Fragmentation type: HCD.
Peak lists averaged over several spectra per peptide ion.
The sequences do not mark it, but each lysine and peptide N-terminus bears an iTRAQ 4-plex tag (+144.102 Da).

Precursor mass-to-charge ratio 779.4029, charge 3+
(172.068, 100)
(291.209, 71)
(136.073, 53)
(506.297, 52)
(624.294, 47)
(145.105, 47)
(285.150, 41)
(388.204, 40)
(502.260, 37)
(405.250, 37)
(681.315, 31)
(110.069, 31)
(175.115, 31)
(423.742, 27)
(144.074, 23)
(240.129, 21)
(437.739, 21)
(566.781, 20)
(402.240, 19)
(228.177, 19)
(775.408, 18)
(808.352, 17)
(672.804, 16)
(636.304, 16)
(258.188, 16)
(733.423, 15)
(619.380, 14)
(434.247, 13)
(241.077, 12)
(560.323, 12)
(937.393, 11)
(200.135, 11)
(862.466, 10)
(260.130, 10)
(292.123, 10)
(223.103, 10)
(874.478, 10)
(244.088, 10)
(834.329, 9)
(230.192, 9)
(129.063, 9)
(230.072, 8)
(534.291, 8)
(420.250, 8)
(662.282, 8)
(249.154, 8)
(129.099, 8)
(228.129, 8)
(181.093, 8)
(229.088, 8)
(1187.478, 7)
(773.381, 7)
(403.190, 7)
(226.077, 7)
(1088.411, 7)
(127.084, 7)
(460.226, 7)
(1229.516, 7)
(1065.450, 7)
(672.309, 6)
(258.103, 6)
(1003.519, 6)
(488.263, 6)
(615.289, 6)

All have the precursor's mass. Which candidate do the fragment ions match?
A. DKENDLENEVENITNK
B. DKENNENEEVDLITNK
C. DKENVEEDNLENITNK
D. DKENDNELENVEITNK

Best fit: C
Matches (b and y ions) = 12 for A, 8 for B, 16 for C and 7 for D.

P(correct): 99%
Peak labels: 291.21 -> y1 +K, 405.25 -> y2 +N, 506.30 -> y3 +T, 619.38 -> y4 +I, 733.42 -> y5 +N, 862.47 -> y6 +E, 260.13 -> b1 +D, 775.41 -> b4 +KEN, 388.20 -> b4^2, 874.48 -> b5 +V, 437.74 -> b5^2, 1003.52 -> b6 +E, 502.26 -> b6^2, 566.78 -> b7^2 +E, 624.29 -> b8^2 +D, 681.32 -> b9^2 +N, 615.29 -> b8-H2O^2, 672.31 -> b9-H2O^2, 672.80 -> b9-NH3^2, 773.38 -> precursor-H2O^3, 145.11 -> tag ion